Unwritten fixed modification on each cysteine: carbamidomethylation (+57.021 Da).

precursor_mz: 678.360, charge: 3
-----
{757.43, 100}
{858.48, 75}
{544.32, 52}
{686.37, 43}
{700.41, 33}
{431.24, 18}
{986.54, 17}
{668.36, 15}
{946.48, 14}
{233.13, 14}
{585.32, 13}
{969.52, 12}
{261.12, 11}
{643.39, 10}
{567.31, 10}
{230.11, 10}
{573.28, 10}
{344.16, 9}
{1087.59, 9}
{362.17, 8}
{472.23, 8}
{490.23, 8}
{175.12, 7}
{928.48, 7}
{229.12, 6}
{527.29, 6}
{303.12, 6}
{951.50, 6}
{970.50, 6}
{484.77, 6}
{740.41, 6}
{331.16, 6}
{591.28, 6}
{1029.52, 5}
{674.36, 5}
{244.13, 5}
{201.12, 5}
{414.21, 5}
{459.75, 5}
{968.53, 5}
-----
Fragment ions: 175.12 y1; 431.24 y3; 544.32 y4; 643.39 y5; 700.41 y6; 757.43 y7; 858.48 y8; 986.54 y9; 1087.59 y10; 674.36 y12++; 229.12 b2; 585.32 b5; 686.37 b6; 946.48 b8; 414.21 y3-NH3; 527.29 y4-NH3; 740.41 y7-NH3; 968.53 y9-H2O; 969.52 y9-NH3; 484.77 y9-H2O++; 951.50 y17-H2O++; 567.31 b5-H2O; 668.36 b6-H2O; 928.48 b8-H2O; 1029.52 b9-H2O; 201.12 a2; 230.11 internal TQ; 233.13 internal PY-CO; 244.13 internal DK; 261.12 internal PY; 331.16 internal TQT; 344.16 internal QTGG; 362.17 internal TPY; 490.23 internal PYTQ; 591.28 internal PYTQT
Interpretation: LDDKLTPYTQTGGVLQQR (99%)
Calculated mass: 2032.0589 Da
Bond coverage: 12 of 17
Order not fixed by the main ion series: L1-D2, D3-L5, P7-Y8

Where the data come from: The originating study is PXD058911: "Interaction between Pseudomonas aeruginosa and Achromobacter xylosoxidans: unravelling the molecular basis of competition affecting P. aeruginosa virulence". Species listed for the study: Pseudomonas aeruginosa and Achromobacter xylosoxidans. The study examines how interaction with Achromobacter xylosoxidans reduces the virulence of Pseudomonas aeruginosa, using label-free proteomics. Proteolysis: trypsin. Acquisition instrument: Q Exactive HF.